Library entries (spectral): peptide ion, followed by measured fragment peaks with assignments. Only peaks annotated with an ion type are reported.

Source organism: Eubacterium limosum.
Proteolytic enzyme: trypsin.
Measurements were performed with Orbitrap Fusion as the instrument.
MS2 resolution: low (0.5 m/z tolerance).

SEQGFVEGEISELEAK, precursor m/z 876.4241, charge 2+
347.17 10 y(3)
384.21 6 b(4)-H2O
460.29 14 y(4)
531.12 14 b(5)-H2O
549.18 18 b(5)
589.34 19 y(5)
630.24 16 b(6)-H2O
648.30 26 b(6)
676.30 50 y(6)
677.31 16 y(6) isotope
768.41 55 y(14) 2+
777.26 29 b(7)
778.15 9 b(7) isotope
789.41 35 y(7)
790.43 8 y(7) isotope
834.28 5 b(8)
867.67 25 precursor-H2O 2+
918.47 20 y(8)
963.44 14 b(9)
975.43 95 y(9)
976.39 41 y(9) isotope
1058.44 7 b(10)-H2O
1076.41 34 b(10)
1077.41 14 b(10) isotope
1104.46 100 y(10)
1105.43 43 y(10) isotope
1163.46 13 b(11)
1203.48 81 y(11)
1204.48 39 y(11) isotope
1292.48 7 b(12)
1350.56 18 y(12)
1351.66 8 y(12) isotope
1405.59 19 b(13)
1406.66 8 b(13) isotope
1407.63 29 y(13)
1408.66 14 y(13) isotope
1534.52 18 b(14)
1605.58 7 b(15)
Conf.: 0.99

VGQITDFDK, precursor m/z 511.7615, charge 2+
262.24 11 y(2)
285.12 40 b(3)
391.23 12 y(3)-H2O
398.20 24 b(4)
409.27 13 y(3)
433.80 64 y(7) 2+
462.19 23 y(8) 2+
499.14 19 b(5)
502.54 78 precursor-H2O 2+
524.14 32 y(4)
614.16 10 b(6)
625.29 100 y(5)
626.31 30 y(5) isotope
738.30 87 y(6)
739.34 30 y(6) isotope
866.41 15 y(7)
876.34 13 b(8)
923.45 21 y(8)
Conf.: 0.99

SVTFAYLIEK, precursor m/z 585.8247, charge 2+
187.07 10 b(2)
258.24 5 y(2)-H2O
269.98 6 b(3)-H2O
288.09 9 b(3)
389.21 20 y(3)
417.25 14 b(4)-H2O
483.90 17 y(8)-H2O 2+
488.21 11 b(5)-H2O
492.84 28 y(8) 2+
502.31 17 y(4)
506.27 18 b(5)
576.64 88 precursor-H2O 2+
651.20 5 b(6)-H2O
665.31 33 y(5)
666.29 11 y(5) isotope
736.39 25 y(6)
737.50 11 y(6) isotope
764.47 7 b(7)-H2O
782.43 8 b(7)
877.55 9 b(8)-H2O
883.41 21 y(7)
884.47 9 y(7) isotope
984.42 100 y(8)
985.44 40 y(8) isotope
1024.57 7 b(9)
Conf.: 0.99

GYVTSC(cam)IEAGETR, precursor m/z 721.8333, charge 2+
276.18 14 y(2)
462.22 34 y(4)
533.26 37 y(5)
534.32 12 y(5) isotope
612.03 25 y(11) 2+
662.31 45 y(6)
693.39 14 y(12) 2+
712.58 100 precursor-H2O 2+
763.33 13 b(7)-H2O
775.39 19 y(7)
781.42 14 b(7)
910.40 24 b(8)
911.35 11 b(8) isotope
935.48 25 y(8)
981.44 22 b(9)
982.48 10 b(9) isotope
1022.43 33 y(9)
1023.33 11 y(9) isotope
1123.46 46 y(10)
1124.45 20 y(10) isotope
1167.35 17 b(11)
Conf.: 0.99